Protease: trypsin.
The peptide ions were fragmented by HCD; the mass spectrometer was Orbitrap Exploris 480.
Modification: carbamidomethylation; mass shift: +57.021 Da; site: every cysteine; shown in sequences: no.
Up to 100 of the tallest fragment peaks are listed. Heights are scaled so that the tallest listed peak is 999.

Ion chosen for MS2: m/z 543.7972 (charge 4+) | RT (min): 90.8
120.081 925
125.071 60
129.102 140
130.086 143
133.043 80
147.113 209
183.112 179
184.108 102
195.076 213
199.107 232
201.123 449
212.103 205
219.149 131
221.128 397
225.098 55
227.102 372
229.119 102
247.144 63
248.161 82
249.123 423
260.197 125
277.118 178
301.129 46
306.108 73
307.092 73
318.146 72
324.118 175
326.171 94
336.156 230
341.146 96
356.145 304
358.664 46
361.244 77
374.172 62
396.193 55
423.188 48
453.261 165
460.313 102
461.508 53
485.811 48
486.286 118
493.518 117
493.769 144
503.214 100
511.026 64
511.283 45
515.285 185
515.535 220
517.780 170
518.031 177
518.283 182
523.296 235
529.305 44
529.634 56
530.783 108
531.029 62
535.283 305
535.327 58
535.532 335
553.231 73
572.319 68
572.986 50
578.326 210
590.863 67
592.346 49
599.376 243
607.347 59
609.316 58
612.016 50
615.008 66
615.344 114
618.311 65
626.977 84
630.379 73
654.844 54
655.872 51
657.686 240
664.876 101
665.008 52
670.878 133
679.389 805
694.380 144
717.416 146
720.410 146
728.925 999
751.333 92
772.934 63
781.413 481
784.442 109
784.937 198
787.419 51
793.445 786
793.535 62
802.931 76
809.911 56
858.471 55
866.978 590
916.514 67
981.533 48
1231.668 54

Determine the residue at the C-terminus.
That is lysine (K).

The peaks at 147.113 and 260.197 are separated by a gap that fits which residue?
Here the gap is 113.084, a match for leucine or isoleucine (L/I) with its residue mass of 113.084.

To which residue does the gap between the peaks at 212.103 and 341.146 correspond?
Between the peaks lies a gap of 129.043, matching glutamate (E), for which the residue mass is 129.043.

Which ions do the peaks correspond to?
  147.11 y1 +K
  260.20 y2 +I
  485.81 y8 2+
  599.38 y10 2+ +NL
  679.39 y11 2+ +C
  453.26 y11 3+
  728.93 y12 2+ +V
  486.29 y12 3+
  793.45 y13 2+ +E
  529.31 y13 3+
  866.98 y14 2+ +F
  578.33 y14 3+
  916.51 y15 2+ +V
  515.29 y17 4+ +PE
  212.10 b2 +NP
  341.15 b3 +E
  129.10 y1-H2O
  130.09 y1-NH3
  590.86 y10-NH3 2+
  670.88 y11-NH3 2+
  720.41 y12-NH3 2+
  784.44 y13-H2O 2+
  784.94 y13-NH3 2+
  858.47 y14-NH3 2+
  195.08 b2-NH3
  324.12 b3-NH3
  423.19 b4-NH3
  184.11 a2
  199.11 int PE-CO
  201.12 int EV-CO
  219.15 int VF-CO
  227.10 int PE
  229.12 int EV
  247.14 int VF
  249.12 int FE-CO
  277.12 int FE
  326.17 int PEV
  120.08 F immonium
  133.04 C(cam) immonium
  515.54 y17 4+ isotope

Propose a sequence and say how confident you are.
NPEVFEVCNLRGVIREIK
Assignment confidence: 99%